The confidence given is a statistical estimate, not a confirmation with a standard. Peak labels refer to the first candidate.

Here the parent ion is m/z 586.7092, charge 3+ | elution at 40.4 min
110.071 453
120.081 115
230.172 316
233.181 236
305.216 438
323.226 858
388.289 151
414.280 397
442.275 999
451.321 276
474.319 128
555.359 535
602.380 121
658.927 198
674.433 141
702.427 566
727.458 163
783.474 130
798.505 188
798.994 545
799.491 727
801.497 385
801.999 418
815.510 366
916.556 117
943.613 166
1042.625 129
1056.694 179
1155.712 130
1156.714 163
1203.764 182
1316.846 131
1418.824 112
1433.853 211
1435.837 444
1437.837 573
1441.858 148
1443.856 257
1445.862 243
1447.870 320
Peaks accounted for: -
Best hit: no confident match

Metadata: The sample comes from Homo sapiens. Recorded for this sample: material: cells. enzyme=trypsin. Fragment ions were generated by HCD.